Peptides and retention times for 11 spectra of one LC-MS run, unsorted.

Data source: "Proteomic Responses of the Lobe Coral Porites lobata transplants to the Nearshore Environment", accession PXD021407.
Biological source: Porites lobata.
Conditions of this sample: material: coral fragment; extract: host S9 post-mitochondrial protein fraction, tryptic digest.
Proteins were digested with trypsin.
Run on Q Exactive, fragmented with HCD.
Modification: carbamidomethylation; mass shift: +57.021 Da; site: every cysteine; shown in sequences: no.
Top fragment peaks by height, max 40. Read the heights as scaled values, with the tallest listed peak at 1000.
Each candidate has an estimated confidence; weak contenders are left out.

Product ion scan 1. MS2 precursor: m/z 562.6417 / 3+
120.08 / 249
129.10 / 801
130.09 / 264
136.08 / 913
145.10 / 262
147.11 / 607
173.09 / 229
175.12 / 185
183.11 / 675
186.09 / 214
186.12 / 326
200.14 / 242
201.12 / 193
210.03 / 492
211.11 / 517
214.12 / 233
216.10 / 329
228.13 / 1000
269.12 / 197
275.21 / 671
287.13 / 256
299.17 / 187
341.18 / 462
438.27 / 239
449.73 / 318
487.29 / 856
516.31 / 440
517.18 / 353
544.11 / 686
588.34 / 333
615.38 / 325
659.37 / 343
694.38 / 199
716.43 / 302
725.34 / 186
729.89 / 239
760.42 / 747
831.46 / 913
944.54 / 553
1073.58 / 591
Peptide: LNATNVELATATPDKK
Chance of being right: 0.99
Marked peaks: 228.13 is b2, 831.46 is y8, 487.29 is y4, 129.10 is y1-18, 760.42 is y7, 275.21 is y2, 147.11 is y1, 1073.58 is y10, 944.54 is y9, 211.11 is b2-17, 341.18 is internal PDK, 659.37 is y6, 588.34 is y5, 216.10 is internal TN, 186.12 is internal NV-28, 130.09 is y1-17, 145.10 is internal AT-28, 287.13 is internal NAT, 200.14 is a2, 729.89 is y14^2, 214.12 is internal NV, 173.09 is internal AT, 186.09 is internal NA, 694.38 is y13^2, 269.12 is internal NAT-18, 299.17 is b3, 725.34 is b7-17
Eluted at 39.9 min

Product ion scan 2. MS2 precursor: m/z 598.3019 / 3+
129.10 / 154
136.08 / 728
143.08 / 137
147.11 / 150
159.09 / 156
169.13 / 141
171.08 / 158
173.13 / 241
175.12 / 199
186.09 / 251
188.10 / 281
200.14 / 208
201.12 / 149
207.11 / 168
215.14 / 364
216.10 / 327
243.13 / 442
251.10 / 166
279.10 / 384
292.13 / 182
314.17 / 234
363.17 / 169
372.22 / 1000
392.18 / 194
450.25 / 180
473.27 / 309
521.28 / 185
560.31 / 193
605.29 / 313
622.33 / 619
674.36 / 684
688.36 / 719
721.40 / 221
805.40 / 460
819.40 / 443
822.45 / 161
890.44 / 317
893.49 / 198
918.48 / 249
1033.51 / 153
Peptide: IEAYQLGQAMSQTPGAK
Chance of being right: 0.99
Marked peaks: 372.22 is y4, 136.08 is immonium Y, 688.36 is y7, 819.40 is y8, 243.13 is b2, 215.14 is a2, 890.44 is y9, 605.29 is b5, 473.27 is y5, 186.09 is internal GQ, 314.17 is b3, 200.14 is y2-18, 292.13 is internal YQ, 363.17 is internal AYQ, 129.10 is y1-18, 147.11 is y1, 201.12 is y2-17
Looks chimeric with: NTPEQNAM[Oxidation]ATVTAFQR (3+, m/z 598.95): 175.12 is y1, 216.10 is b2, 450.25 is y3, 521.28 is y4, 622.33 is y5, 721.40 is y6, 822.45 is y7, 893.49 is y8
Eluted at 54.2 min

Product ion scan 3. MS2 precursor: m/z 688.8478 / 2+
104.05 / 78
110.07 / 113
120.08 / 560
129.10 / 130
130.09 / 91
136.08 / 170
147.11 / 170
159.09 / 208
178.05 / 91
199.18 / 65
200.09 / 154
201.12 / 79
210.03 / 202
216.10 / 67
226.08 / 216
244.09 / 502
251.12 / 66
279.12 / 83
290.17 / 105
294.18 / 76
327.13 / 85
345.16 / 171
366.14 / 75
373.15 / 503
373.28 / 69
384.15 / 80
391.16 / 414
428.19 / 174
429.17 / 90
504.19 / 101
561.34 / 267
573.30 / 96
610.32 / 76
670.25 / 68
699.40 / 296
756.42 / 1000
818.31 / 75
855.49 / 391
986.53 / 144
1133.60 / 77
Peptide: ENFMVGPGGDILK
Chance of being right: 0.99
Marked peaks: 756.42 is y8, 120.08 is immonium F, 373.15 is b3-18, 244.09 is b2, 391.16 is b3, 855.49 is y9, 699.40 is y7, 226.08 is b2-18, 147.11 is y1, 986.53 is y10, 129.10 is y1-18, 504.19 is b4-18, 130.09 is y1-17, 327.13 is internal PGGD, 279.12 is internal FM, 104.05 is immonium M, 1133.60 is y11, 373.28 is y3, 216.10 is a2, 251.12 is internal FM-28
Eluted at 63.4 min

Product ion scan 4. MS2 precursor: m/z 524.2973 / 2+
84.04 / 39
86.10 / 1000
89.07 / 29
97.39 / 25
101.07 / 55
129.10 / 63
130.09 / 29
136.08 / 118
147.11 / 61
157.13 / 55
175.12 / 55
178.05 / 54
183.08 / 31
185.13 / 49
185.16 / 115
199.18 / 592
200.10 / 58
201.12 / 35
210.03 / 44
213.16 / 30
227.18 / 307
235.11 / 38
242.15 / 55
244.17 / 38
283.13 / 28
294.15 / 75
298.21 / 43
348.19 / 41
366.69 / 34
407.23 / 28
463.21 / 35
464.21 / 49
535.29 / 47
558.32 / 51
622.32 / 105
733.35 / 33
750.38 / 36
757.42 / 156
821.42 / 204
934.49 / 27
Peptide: ILAQSGAIM[Oxidation]K
Chance of being right: 0.99
Marked peaks: 86.10 is immonium L/I, 199.18 is a2, 227.18 is b2, 821.42 is y8, 757.42 is y8-64, 622.32 is y6, 294.15 is y2, 129.10 is y1-18, 147.11 is y1, 200.10 is internal AQ, 101.07 is immonium Q, 242.15 is internal GAI, 157.13 is internal LA-28, 558.32 is y6-64, 185.13 is internal LA, 535.29 is y5, 298.21 is b3, 84.04 is immonium Q-17, 750.38 is y7, 366.69 is y7-18^2, 733.35 is y7-17, 130.09 is y1-17, 407.23 is y3
Eluted at 30.0 min

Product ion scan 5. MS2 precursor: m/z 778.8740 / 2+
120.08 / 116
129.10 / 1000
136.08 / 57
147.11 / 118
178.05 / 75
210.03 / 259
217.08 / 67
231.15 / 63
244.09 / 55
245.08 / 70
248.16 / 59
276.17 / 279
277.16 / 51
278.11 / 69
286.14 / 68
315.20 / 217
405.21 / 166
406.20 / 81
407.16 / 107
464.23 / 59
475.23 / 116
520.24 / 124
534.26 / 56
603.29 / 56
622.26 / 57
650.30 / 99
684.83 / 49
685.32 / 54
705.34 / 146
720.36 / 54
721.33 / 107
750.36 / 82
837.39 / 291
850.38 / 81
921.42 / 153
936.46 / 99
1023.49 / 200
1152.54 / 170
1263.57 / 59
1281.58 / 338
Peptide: FKEESVSFQCPAK
Chance of being right: 0.99
Marked peaks: 129.10 is y1-18, 1281.58 is y11, 837.39 is y7, 276.17 is b2, 315.20 is y3, 1023.49 is y9, 1152.54 is y10, 405.21 is b3, 705.34 is y12^2, 147.11 is y1, 120.08 is immonium F, 475.23 is y4, 936.46 is y8, 750.36 is y6, 217.08 is internal ES, 1263.57 is y11-18, 603.29 is y5, 534.26 is b4, 720.36 is b6
Eluted at 41.9 min

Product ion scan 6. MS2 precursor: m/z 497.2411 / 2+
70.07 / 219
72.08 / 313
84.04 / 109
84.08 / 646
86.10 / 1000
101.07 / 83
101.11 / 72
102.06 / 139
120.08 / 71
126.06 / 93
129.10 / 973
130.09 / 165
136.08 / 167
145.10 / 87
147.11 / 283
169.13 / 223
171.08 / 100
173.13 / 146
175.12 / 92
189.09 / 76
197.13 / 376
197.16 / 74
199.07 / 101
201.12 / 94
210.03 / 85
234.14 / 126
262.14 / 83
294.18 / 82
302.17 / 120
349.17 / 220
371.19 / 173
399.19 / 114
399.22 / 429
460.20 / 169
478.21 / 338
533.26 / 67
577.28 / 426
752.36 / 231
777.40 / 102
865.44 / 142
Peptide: ESSLVESDK
Chance of being right: 0.99
Marked peaks: 86.10 is immonium L/I, 129.10 is y1-18, 84.08 is immonium K-17, 577.28 is y5, 478.21 is y4, 72.08 is immonium V, 147.11 is y1, 349.17 is y3, 460.20 is y4-18, 130.09 is y1-17, 173.13 is internal SL-28, 102.06 is a1, 399.19 is b4-18, 84.04 is immonium E-18, 777.40 is y7, 199.07 is b2-18, 201.12 is internal SL, 262.14 is y2, 189.09 is a2, 101.11 is immonium K
Eluted at 22.4 min

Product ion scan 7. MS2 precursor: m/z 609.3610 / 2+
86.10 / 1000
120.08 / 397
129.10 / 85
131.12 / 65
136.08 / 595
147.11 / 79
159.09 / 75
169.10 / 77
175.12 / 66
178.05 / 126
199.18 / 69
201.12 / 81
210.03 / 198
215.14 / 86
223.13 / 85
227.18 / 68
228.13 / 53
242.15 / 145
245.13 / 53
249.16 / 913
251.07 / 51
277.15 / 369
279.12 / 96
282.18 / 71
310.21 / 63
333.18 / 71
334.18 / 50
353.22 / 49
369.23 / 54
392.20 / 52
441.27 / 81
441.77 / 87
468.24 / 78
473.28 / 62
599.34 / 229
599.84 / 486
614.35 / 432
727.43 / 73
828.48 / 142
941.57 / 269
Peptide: YILTIPAIADK
Chance of being right: 0.99
Marked peaks: 86.10 is immonium L/I, 249.16 is a2, 136.08 is immonium Y, 614.35 is y6, 277.15 is b2, 941.57 is y9, 828.48 is y8, 215.14 is internal LT, 129.10 is y1-18, 147.11 is y1, 468.24 is internal PAIAD, 169.10 is internal PA, 727.43 is y7, 333.18 is y3, 282.18 is internal IPA, 199.18 is internal IL-28, 227.18 is internal IL, 473.28 is b4-18, 353.22 is internal PAIA
Eluted at 69.7 min

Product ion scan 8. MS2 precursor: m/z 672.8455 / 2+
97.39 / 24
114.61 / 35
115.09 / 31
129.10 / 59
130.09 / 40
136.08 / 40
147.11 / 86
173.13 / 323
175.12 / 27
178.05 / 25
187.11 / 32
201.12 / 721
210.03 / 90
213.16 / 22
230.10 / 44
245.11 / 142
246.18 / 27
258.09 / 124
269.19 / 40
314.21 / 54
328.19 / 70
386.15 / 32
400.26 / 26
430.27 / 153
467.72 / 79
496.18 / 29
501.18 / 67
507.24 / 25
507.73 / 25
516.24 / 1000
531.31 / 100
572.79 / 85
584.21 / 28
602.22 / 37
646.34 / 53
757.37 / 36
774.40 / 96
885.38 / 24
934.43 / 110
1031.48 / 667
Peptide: SLIPCQDTPSVK
Chance of being right: 0.99
Marked peaks: 516.24 is y9^2, 201.12 is b2, 1031.48 is y9, 173.13 is a2, 430.27 is y4, 258.09 is internal PC, 934.43 is y8, 531.31 is y5, 774.40 is y7, 147.11 is y1, 572.79 is y10^2, 467.72 is y8^2, 501.18 is internal PCQD, 129.10 is y1-18, 314.21 is b3, 646.34 is y6, 230.10 is internal PC-28, 130.09 is y1-17, 602.22 is internal PCQDT, 757.37 is y7-17, 187.11 is internal SV, 386.15 is internal PCQ, 246.18 is y2, 507.73 is y9-17^2, 507.24 is y9-18^2
Eluted at 46.1 min

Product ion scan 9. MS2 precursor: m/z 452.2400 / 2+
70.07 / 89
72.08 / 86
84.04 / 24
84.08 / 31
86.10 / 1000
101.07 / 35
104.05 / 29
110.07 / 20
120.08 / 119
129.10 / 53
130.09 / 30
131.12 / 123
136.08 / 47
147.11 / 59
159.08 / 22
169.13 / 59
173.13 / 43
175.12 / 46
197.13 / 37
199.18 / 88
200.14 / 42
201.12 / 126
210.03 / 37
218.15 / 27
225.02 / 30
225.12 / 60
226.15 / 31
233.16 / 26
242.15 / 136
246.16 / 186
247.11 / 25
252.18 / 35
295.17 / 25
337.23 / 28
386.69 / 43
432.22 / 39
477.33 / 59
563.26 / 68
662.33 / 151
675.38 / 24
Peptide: IQVMADAR
Chance of being right: 0.99
Marked peaks: 86.10 is immonium L/I, 246.16 is y2, 662.33 is y6, 242.15 is b2, 72.08 is immonium V, 563.26 is y5, 225.12 is b2-17, 175.12 is y1, 386.69 is y7-18^2, 432.22 is y4, 101.07 is immonium Q, 104.05 is immonium M, 84.04 is immonium Q-17
Eluted at 32.9 min

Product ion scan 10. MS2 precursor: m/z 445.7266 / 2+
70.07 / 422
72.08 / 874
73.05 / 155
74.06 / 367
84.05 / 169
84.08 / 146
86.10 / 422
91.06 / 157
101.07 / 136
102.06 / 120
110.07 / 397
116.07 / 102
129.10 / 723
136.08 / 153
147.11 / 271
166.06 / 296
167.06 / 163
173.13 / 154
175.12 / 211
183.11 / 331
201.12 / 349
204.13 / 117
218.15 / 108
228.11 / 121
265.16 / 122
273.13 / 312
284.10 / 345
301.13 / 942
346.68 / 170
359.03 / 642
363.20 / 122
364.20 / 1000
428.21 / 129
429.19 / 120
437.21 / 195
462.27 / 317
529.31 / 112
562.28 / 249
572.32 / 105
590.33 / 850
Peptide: YHQVTSR
Chance of being right: 0.99
Marked peaks: 364.20 is y6^2, 301.13 is b2, 72.08 is immonium V, 590.33 is y5, 110.07 is immonium H, 74.06 is immonium T, 201.12 is internal VT, 183.11 is internal VT-18, 462.27 is y4, 273.13 is a2, 175.12 is y1, 437.21 is parent-17^2, 84.05 is immonium Q-17, 173.13 is internal VT-28, 136.08 is immonium Y, 101.07 is immonium Q, 363.20 is y3, 429.19 is b3, 572.32 is y5-18
Eluted at 16.3 min

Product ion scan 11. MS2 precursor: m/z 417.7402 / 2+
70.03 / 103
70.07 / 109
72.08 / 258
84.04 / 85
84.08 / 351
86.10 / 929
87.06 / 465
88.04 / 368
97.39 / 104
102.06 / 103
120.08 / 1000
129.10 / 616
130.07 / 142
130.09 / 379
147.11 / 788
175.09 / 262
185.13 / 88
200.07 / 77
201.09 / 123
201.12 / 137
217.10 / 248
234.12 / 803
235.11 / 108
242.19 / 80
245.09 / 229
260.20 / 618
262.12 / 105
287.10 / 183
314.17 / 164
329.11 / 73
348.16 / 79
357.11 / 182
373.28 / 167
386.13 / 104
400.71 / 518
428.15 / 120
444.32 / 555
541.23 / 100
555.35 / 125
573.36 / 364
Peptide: NFEAILK
Chance of being right: 0.99
Marked peaks: 120.08 is immonium F, 86.10 is immonium L/I, 234.12 is a2, 147.11 is y1, 260.20 is y2, 129.10 is y1-18, 444.32 is y4, 87.06 is a1, 130.09 is y1-17, 573.36 is y5, 84.08 is immonium K-17, 245.09 is b2-17, 373.28 is y3, 314.17 is internal EAI, 555.35 is y5-18, 201.09 is internal EA, 262.12 is b2, 102.06 is immonium E, 185.13 is internal AI, 84.04 is immonium E-18, 242.19 is y2-18, 348.16 is internal FEA
Eluted at 52.4 min